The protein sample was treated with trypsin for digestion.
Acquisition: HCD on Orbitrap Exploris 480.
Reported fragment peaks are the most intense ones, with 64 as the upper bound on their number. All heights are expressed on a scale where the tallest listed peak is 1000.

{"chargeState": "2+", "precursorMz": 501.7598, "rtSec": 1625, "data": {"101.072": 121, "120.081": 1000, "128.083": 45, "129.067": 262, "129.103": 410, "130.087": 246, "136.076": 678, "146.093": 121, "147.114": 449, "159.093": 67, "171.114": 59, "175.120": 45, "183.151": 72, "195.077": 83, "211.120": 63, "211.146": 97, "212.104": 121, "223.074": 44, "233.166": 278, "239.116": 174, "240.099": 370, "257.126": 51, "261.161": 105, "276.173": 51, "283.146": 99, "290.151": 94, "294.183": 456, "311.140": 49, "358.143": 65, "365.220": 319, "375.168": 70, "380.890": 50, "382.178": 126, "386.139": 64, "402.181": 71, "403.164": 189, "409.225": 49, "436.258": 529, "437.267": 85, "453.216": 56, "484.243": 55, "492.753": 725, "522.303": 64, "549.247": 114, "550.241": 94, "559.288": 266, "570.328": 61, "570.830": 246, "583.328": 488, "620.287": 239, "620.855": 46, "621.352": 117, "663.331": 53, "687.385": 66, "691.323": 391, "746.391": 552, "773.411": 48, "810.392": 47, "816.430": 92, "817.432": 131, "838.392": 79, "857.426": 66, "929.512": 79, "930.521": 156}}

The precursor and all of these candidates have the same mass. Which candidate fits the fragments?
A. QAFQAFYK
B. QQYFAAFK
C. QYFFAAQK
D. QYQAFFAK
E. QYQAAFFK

Chosen: B (QQYFAAFK). Match counts for b and y ions: 1 for A, 7 for B, 1 for C, 3 for D and 3 for E.

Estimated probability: 99%
Marked peaks:
147.11 → y1
294.18 → y2
365.22 → y3
436.26 → y4
583.33 → y5
746.39 → y6
257.13 → b2
129.10 → y1-H2O
130.09 → y1-NH3
276.17 → y2-H2O
857.43 → y7-NH3
239.12 → b2-H2O
240.10 → b2-NH3
402.18 → b3-H2O
403.16 → b3-NH3
549.25 → b4-H2O
620.29 → b5-H2O
691.32 → b6-H2O
838.39 → b7-H2O
101.07 → a1
492.75 → precursor-H2O^2+
283.15 → int. YF-CO
290.15 → int. FAA
311.14 → int. YF
382.18 → int. YFA
453.22 → int. YFAA
120.08 → Imm-F
136.08 → Imm-Y
Further peaks fit a co-eluting peptide: FLTPLLEKPSAER, 3+, precursor 500.96. Ions: y1 175.12, b2 261.16, y5 559.29, y6 687.39, y7 816.43, y8 929.51